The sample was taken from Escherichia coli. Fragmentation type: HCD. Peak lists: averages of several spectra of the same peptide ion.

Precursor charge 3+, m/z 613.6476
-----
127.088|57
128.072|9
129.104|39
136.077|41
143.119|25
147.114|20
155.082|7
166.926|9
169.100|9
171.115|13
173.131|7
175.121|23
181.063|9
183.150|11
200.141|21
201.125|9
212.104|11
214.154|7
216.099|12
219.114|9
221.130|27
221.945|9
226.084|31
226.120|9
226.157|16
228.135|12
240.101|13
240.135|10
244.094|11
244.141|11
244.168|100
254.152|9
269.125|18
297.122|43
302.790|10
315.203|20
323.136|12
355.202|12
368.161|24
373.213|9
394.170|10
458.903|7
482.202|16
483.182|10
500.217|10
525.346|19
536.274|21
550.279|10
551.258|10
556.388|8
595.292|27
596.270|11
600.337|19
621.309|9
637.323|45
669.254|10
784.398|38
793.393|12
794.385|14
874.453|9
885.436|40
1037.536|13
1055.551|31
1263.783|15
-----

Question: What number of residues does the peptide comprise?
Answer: It has 16 residues.

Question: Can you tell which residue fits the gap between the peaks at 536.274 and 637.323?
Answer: A difference of 101.049 is observed; it matches threonine (T), residue mass 101.048.

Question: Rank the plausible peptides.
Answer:
- ENAANIK[Carbamyl]GLTFTYEPK: 99%

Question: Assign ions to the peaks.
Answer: 147.114 is y1 +K, 244.168 is y2 +P, 373.213 is y3 +E, 536.274 is y4 +Y, 637.323 is y5 +T, 885.436 is y7 +TF, 244.094 is b2 +EN, 500.217 is b5 +AAN, 784.398 is b7 +IK[Carbamyl], 1055.551 is b10 +GLT, 129.104 is y1-18, 226.157 is y2-18, 355.202 is y3-18, 226.084 is b2-18, 297.122 is b3-18, 368.161 is b4-18, 482.202 is b5-18, 483.182 is b5-17, 595.292 is b6-18, 596.270 is b6-17, 1037.536 is b10-18, 216.099 is a2, 143.119 is internal-GL-28, 171.115 is internal-GL, 200.141 is internal-NI-28, 228.135 is internal-NI, 136.077 is immonium Y